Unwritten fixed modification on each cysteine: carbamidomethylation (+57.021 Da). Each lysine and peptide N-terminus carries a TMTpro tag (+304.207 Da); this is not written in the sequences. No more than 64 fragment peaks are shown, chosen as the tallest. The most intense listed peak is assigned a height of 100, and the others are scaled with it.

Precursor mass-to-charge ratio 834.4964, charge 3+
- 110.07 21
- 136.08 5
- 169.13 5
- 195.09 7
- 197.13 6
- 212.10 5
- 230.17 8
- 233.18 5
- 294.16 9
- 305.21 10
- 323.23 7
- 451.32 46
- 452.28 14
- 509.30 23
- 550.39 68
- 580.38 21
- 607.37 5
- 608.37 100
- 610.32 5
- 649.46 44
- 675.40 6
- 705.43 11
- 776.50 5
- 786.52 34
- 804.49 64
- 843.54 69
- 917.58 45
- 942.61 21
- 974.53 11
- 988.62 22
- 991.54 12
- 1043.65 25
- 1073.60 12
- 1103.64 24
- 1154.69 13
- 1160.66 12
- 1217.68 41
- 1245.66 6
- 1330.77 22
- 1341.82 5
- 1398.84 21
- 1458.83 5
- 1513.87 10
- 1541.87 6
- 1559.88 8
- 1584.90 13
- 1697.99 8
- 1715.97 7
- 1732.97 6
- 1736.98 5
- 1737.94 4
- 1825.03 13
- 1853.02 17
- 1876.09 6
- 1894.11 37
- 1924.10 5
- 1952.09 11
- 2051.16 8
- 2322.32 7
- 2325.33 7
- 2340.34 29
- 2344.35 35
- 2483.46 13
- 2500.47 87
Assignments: 110.07 imm H | 169.13 internal VP-CO | 195.09 internal GH | 197.13 internal VP | 294.16 internal VGH | 305.21 tag ion | 451.32 y1 | 452.28 b1 | 509.30 b2 | 550.39 y2 | 580.38 a3 | 608.37 b3 | 649.46 y3 | 705.43 b4 | 776.50 a5 | 786.52 y4 | 804.49 b5 | 843.54 y5 | 917.58 b6 | 942.61 y6 | 988.62 b7 | 1043.65 y7 | 1103.64 b8 | 1154.69 y8-NH3 | 1160.66 b9 | 1217.68 b10 | 1330.77 b11 | 1341.82 y10 | 1398.84 y11 | 1458.83 b12 | 1513.87 y12 | 1541.87 b13-H2O | 1559.88 b13 | 1584.90 y13 | 1697.99 y14 | 1715.97 b15 | 1825.03 a16 | 1853.02 b16 | 1876.09 y16-H2O | 1894.11 y16 | 1924.10 a17 | 1952.09 b17 | 2051.16 b18
Call: FGVPVIADGGIQTVGHVVK
Reliability: 99%
Other contenders: nothing close
Mods: only the fixed ones
Chemical formula: C103[13C]14H191N25[15N]4O30
Bonds covered: 18 of 18
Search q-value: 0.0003
Measured neutral mass: 2500.467 Da
Order not shown by the fragments: none

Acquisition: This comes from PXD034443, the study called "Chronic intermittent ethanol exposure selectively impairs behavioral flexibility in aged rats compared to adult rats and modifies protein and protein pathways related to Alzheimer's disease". Taxonomy: Rattus norvegicus. Experimental condition: material: hippocampus; time: aged (70 weeks old at start); tmt mix: ethanol gavage and water gavage rats; fraction: 15. The peptides come from proteins digested with trypsin. Instrument for these spectra: Q Exactive HF.